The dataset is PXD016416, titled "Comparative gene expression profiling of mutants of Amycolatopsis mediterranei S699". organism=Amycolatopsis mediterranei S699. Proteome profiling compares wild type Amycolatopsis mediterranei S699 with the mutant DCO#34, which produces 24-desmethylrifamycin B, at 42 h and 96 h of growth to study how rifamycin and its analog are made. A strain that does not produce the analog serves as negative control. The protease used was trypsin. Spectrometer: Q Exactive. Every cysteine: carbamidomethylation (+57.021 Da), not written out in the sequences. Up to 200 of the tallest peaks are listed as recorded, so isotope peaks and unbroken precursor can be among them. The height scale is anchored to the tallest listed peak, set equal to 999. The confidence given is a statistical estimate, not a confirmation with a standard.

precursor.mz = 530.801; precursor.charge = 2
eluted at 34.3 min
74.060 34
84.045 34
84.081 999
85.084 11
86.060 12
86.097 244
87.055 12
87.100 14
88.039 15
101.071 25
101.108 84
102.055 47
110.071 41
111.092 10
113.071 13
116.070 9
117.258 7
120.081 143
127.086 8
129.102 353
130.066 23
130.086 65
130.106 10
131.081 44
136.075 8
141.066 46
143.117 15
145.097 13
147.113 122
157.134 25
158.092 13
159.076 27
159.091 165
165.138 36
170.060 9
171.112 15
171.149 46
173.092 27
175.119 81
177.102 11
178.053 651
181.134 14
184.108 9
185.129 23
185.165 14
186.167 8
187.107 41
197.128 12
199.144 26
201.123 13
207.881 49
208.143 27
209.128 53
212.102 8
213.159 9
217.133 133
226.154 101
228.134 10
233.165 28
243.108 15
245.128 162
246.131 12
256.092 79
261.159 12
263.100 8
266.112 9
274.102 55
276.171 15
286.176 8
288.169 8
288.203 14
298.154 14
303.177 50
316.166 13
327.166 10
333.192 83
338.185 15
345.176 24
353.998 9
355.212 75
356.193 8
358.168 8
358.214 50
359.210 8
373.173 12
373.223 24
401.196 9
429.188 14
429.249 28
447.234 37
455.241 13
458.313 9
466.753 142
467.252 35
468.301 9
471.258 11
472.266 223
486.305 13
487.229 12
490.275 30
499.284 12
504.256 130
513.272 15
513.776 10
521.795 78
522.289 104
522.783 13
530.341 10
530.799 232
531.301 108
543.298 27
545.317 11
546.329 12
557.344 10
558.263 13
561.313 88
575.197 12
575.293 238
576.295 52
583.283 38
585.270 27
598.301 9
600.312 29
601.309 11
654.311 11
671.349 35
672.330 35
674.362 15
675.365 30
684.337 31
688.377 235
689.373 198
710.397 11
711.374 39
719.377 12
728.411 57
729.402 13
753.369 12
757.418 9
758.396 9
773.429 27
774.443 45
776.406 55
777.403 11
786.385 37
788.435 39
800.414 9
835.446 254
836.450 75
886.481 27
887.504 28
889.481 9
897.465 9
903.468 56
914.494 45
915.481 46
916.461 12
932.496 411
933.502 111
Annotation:
147.113 y(1) +K
333.192 y(2) +W
447.234 y(3) +N
504.256 y(4) +G
575.293 y(5) +A
688.377 y(6) +I
835.446 y(7) +F
932.496 y(8) +P
466.753 y(8)^2+
226.154 b(2) +KP
373.223 b(3) +F
486.305 b(4) +I
557.344 b(5) +A
728.411 b(7) +GN
914.494 b(8) +W
129.102 y(1)-H2O
130.086 y(1)-NH3
316.166 y(2)-NH3
487.229 y(4)-NH3
558.263 y(5)-NH3
671.349 y(6)-NH3
208.143 b(2)-H2O
209.128 b(2)-NH3
355.212 b(3)-H2O
356.193 b(3)-NH3
468.301 b(4)-H2O
710.397 b(7)-H2O
897.465 b(8)-NH3
101.108 a(1)
458.313 a(4)
521.795 parent-H2O^2+
522.289 parent-NH3^2+
530.799 parent^2+
157.134 internal IA-CO
185.129 internal IA
217.133 internal PF-CO
233.165 internal FI-CO
243.108 internal AGN
245.128 internal PF
261.159 internal FI
358.214 internal PFI
429.188 internal AGNW
429.249 internal PFIA
600.312 internal PFIAGN
84.081 immonium K-NH3
86.097 immonium L/I
87.055 immonium N
120.081 immonium F
159.091 immonium W
85.084 immonium K-NH3 iso1
87.100 immonium L/I iso1
130.106 y(1)-H2O iso1
246.131 internal PF iso1
467.252 y(8)^2+ iso1
531.301 parent^2+ iso1
576.295 y(5) iso1
601.309 internal PFIAGN iso1
836.450 y(7) iso1
933.502 y(8) iso1
First choice: KPFIAGNWK (99%)
Elemental formula: C52H77N13O11
Calculated monoisotopic mass: 1059.5866 Da
Backbone bonds with an ion: 8 of 8
Protein match: Triosephosphate isomerase (tpiA, A0A9R0U818)
Protein positions: 4-12
Taxon: Amycolatopsis mediterranei
Observed mass: 1059.587 Da
Residues the ladder does not order: none